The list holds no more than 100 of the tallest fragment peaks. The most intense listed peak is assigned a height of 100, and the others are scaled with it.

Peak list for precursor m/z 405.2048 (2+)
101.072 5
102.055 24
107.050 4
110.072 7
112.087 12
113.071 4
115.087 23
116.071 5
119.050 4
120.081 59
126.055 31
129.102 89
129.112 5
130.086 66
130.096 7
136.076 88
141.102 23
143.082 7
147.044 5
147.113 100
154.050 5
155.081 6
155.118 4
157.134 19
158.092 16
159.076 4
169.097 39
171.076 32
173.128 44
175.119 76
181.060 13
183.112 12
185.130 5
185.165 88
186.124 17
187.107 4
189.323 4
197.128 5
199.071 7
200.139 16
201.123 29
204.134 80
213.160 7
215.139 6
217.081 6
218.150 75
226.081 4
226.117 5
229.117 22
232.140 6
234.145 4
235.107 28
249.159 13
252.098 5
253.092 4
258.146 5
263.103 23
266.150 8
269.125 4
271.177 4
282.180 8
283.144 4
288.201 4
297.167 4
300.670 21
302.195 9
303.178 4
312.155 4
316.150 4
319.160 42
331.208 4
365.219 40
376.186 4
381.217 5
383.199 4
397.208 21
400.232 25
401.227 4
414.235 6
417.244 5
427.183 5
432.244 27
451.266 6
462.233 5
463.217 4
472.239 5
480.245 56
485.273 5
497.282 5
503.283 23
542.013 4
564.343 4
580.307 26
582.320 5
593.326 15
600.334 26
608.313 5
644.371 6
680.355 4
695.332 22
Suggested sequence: ESLDFAK
Conf.: 99%
Other possibilities: none
Molecular formula: C36H56N8O13
Monoisotopic mass: 808.3967 Da
Error: -2.0 ppm
Backbone bonds with an ion: 6 of 6
Order not fixed by the main ion series: none
Annotated peaks: 147.113 y1+ +K, 218.150 y2+ +A, 365.219 y3+ +F, 480.245 y4+ +D, 593.326 y5+ +L, 297.167 y5++, 680.355 y6+ +S, 217.081 b2+ +ES, 129.102 y1-H2O+, 130.086 y1-NH3+, 200.139 y2-H2O+, 201.123 y2-NH3+, 462.233 y4-H2O+, 463.217 y4-NH3+, 199.071 b2-H2O+, 312.155 b3-H2O+, 427.183 b4-H2O+, 102.055 a1+, 316.150 internal-SLD, 376.186 internal-LDF, 120.081 immonium F

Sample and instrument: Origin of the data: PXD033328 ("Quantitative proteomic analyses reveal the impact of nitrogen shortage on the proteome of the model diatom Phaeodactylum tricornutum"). The sample under study is from Phaeodactylum tricornutum. The study provides a reference proteome of the model diatom Phaeodactylum tricornutum under nitrogen shortage. Cells were grown for 7 days in triplicate flasks in nitrogen-rich (10N10P) or nitrate-free (00N10P) artificial seawater medium, and proteomes were compared by label-free quantitative proteomics. The protease here was trypsin. The peptide ions were fragmented by HCD; the mass spectrometer was Q Exactive HF.